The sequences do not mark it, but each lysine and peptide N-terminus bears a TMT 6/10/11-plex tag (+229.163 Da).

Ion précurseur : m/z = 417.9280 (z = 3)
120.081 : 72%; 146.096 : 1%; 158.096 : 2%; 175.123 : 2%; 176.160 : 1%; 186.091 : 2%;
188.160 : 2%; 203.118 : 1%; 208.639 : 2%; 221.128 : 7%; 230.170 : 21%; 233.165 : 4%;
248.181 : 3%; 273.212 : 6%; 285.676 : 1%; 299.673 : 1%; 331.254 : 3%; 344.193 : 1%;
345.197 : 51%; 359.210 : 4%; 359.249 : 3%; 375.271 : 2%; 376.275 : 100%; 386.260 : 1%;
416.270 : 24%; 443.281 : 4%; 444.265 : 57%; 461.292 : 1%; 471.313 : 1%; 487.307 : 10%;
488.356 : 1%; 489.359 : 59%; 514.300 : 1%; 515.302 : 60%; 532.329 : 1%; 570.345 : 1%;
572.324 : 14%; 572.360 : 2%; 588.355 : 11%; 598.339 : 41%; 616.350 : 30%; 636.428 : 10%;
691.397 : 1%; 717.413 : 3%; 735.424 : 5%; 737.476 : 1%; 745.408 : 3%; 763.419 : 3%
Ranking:
1) DVATFLK, 99%
Molecular formula: C53[13C]8H100N10[15N]2O15 | Theoretical neutral mass: 1250.7640 Da | Error: -1.5 ppm | Intensity explained: 88% | Backbone bonds with an ion: 6 of 6 | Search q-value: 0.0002 | Protein's organism: Drosophila melanogaster | Measured neutral mass: 1250.762 Da
Peak annotations:
mz,ion
376.275,y1
489.359,y2
636.428,y3
737.476,y4
345.197,b1
444.265,b2
515.302,b3
616.350,b4
763.419,b5
359.249,y1-NH3
598.339,b4-H2O
745.408,b5-H2O
416.270,a2
487.307,a3
588.355,a4
735.424,a5
120.081,imm(F)
230.170,whole tag

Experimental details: The sample is from Drosophila melanogaster. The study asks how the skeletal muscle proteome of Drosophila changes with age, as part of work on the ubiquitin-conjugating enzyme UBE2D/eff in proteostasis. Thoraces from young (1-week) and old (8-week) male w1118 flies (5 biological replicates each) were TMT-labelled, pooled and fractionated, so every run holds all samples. Sample conditions: run type: fraction series; strain: w1118; material: thorax (skeletal muscle), male; mixed conditions: age 1 week and 8 weeks; fraction: 1. The sample was digested using trypsin. The fragmentation method was HCD, and the measurements were made on Orbitrap Fusion.